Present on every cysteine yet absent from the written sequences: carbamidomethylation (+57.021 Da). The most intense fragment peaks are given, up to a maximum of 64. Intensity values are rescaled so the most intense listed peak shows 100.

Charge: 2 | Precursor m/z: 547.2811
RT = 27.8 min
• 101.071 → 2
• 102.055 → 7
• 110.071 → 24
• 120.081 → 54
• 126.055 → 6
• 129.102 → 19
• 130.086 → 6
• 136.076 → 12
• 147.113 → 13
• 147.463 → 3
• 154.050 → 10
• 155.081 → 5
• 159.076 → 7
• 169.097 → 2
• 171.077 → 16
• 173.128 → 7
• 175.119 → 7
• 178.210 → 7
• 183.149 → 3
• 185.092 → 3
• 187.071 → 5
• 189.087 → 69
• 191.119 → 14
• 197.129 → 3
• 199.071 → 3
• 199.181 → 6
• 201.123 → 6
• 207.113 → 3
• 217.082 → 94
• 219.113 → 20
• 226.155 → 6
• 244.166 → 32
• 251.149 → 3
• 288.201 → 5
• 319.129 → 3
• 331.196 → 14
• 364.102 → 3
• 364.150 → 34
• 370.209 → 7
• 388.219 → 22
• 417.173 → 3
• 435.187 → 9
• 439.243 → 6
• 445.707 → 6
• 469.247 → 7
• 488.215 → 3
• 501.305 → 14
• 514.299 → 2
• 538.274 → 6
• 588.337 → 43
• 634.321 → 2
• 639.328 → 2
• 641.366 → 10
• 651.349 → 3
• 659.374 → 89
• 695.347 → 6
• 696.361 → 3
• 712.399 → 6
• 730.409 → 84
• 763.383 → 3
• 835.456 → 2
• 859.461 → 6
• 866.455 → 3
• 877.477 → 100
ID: SEFAASIGSPK, near certain, 99%
Elemental formula: C48H76N12O17 | Theoretical neutral mass: 1092.5451 Da | Precursor mass error: +2.3 ppm | Intensity explained: 83% | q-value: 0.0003 | Measured neutral mass: 1092.548 Da | Peptide ends: one end was not made by the enzyme | Order not fixed by the main ion series: S1-E2
Matched peaks: {"immonium E": 102.06, "immonium F": 120.08, "y1-18": 129.10, "y1-17": 130.09, "y1": 147.11, "internal AS": 159.08, "internal SI-28": 173.13, "internal SP": 185.09, "a2": 189.09, "internal FA-28": 191.12, "b2-18": 199.07, "internal SI": 201.12, "b2": 217.08, "internal FA": 219.11, "y2-18": 226.16, "y2": 244.17, "y3": 331.20, "b3": 364.15, "y4-18": 370.21, "y4": 388.22, "b4-18": 417.17, "b4": 435.19, "y9^2": 439.24, "b5-18": 488.22, "y5": 501.31, "p-18^2": 538.27, "y6": 588.34, "y7-18": 641.37, "y7": 659.37, "y8-18": 712.40, "y8": 730.41, "y9-18": 859.46, "y9": 877.48}

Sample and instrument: Experimental condition: run type: standard; material: synthetic tryptic peptide pool. The fragmentation method was HCD, and the measurements were made on Orbitrap Fusion ETD. Source: synthetic peptides.